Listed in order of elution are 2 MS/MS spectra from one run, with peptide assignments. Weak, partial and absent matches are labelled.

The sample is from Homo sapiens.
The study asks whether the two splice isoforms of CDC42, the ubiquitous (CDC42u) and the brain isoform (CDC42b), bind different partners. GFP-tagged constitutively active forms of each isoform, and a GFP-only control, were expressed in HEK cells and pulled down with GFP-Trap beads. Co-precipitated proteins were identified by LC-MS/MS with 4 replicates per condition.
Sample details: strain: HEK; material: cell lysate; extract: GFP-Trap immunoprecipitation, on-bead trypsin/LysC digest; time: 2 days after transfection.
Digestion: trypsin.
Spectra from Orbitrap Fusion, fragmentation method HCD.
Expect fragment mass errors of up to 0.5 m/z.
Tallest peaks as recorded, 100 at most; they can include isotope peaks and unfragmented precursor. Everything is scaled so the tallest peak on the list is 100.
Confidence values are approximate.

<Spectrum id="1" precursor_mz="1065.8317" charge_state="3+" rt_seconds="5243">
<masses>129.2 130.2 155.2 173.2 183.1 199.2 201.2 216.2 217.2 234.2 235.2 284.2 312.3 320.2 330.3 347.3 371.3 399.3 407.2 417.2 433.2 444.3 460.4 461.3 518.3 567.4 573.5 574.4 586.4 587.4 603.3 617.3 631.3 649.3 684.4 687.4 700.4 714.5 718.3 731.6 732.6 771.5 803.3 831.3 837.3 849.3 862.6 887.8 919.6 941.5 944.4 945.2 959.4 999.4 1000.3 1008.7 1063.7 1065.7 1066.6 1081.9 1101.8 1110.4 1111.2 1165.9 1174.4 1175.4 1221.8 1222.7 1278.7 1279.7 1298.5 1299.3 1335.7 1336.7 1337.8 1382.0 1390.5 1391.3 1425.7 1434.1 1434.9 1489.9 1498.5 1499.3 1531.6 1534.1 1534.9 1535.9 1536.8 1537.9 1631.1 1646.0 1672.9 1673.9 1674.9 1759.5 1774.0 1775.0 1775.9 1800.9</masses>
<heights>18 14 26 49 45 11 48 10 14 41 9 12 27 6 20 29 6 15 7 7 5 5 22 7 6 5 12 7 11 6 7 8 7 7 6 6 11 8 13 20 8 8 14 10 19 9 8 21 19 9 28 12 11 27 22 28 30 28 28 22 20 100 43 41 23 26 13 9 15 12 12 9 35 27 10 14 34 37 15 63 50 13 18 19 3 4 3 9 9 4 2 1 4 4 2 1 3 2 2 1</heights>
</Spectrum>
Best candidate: unidentified

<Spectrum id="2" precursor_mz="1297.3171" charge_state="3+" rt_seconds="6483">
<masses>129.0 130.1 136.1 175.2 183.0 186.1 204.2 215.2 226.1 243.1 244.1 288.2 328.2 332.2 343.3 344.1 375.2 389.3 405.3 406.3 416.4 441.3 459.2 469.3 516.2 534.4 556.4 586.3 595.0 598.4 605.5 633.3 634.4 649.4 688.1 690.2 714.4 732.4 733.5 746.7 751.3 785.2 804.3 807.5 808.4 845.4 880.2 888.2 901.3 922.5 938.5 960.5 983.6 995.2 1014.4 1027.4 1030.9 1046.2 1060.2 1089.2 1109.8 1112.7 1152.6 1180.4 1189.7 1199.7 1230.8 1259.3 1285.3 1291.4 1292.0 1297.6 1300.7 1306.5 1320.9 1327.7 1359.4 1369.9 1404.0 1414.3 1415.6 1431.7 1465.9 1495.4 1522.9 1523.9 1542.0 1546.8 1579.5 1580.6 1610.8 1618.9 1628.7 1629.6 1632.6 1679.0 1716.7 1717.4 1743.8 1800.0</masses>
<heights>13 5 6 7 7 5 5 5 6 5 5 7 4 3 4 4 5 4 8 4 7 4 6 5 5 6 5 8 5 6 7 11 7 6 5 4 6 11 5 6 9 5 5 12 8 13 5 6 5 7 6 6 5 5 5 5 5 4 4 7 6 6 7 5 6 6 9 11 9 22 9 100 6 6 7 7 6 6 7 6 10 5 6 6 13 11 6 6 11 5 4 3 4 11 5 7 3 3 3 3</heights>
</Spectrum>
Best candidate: KYLEVVLNTLQQASQAQVDKSDYDMVDYLNELR at M+1 (65%); alternatively KYLEVVLNTLQQ(+0.98)ASQAQVDKSDYDMVDYLNELR (5%)
Peaks accounted for (best match): 136.1 imm Y | 175.2 y1 | 288.2 y2 | 405.3 b3 | 516.2 b4-H2O | 534.4 b4 | 633.3 b5 | 714.4 b6-H2O | 732.4 b6 | 733.5 b6 13C | 807.5 y6 | 808.4 y6 13C | 845.4 b7 | 922.5 y7 | 938.5 y15^2+ | 1152.6 y9 | 1230.8 y21^2+ | 1415.6 y24^2+ | 1465.9 y25^2+ | 1522.9 y26^2+ | 1542.0 b27^2+ | 1579.5 y27^2+ | 1628.7 y28^2+ | 1632.6 y13 | 1743.8 y14-NH3